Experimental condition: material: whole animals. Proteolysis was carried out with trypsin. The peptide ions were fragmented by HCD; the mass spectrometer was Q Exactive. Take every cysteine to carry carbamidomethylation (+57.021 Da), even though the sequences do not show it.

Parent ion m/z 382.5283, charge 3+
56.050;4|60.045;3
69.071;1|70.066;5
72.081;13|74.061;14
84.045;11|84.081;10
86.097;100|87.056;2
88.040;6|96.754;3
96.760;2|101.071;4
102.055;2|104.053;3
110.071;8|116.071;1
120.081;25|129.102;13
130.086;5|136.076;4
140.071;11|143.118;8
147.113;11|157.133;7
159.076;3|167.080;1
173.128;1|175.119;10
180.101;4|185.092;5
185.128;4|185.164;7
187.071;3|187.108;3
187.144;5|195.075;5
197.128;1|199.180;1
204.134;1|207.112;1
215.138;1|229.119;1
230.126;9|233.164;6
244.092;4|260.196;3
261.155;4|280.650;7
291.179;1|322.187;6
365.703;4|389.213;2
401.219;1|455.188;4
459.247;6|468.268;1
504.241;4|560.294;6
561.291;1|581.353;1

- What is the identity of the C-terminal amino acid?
  Arginine, written R.

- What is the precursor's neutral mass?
  M = (m/z − 1.00728) × 3 = 1144.563 Da.

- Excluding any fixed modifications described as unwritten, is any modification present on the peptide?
  Negative.

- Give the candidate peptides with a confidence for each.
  {"QTDAGITHFR": "confident, 99%"}

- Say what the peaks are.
  Imm-T at 74.061, Imm-Q-NH3 at 84.045, Imm-L/I at 86.097, Imm-D at 88.040, a1 at 101.071, Imm-H at 110.071, Imm-F at 120.081, int DA-CO at 159.076, y1 at 175.119, int DA at 187.071, int IT-CO at 187.144, int IT-H2O at 197.128, int IT at 215.138, y3^2 at 230.126, int DAG at 244.092, y4^2 at 280.650, y2 at 322.187, y6^2 at 365.703, y7^2 at 401.219, b5-H2O at 455.188, y3 at 459.247, y4 at 560.294

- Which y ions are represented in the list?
  y1, y2, y3, y4, y6 and y7.

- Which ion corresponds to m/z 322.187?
  m/z 322.187 corresponds to y2, i.e. the last 2 residues (FR), charge 1+.